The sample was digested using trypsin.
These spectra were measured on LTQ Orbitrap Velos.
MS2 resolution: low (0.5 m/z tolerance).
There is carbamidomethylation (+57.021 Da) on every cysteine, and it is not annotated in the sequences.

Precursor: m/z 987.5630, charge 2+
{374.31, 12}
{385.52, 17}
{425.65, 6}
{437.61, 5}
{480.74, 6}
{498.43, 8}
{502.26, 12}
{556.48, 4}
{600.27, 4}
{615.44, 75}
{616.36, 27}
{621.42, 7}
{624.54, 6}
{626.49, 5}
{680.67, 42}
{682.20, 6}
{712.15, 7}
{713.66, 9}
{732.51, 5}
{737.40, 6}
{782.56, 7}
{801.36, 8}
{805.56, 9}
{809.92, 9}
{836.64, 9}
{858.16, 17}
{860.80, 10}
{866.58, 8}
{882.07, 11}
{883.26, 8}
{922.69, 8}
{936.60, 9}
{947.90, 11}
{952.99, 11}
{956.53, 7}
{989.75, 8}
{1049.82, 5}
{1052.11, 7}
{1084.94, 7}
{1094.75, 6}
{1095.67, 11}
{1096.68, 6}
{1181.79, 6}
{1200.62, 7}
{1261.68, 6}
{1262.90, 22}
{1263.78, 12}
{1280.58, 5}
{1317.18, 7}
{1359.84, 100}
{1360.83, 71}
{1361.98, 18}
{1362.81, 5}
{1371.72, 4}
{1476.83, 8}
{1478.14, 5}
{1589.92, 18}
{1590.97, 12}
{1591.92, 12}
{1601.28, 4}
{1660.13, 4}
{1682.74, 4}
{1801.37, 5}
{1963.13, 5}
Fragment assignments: 385.52 = y3, 498.43 = y4, 626.49 = y5, 1094.75 = y9, 1262.90 = y11, 1359.84 = y12, 680.67 = y12^2+, 737.40 = y13^2+, 801.36 = y14^2+, 374.31 = b3, 502.26 = b4, 615.44 = b5, 1476.83 = b13, 1589.92 = b14, 836.64 = y7-17 or y15^2+, 616.36 = b5 13C, 1263.78 = y11 13C, 1360.83 = y12 13C, 1590.97 = b14 13C
Rank 1: (ac)-M(ox)LAQLPPALQNLQLPLR
Assignment confidence: 99%
Chemical formula: C89H152N24O24S | Calculated monoisotopic mass: 1973.1132 Da | Explained intensity: 59% | Observed mass: 1973.111 Da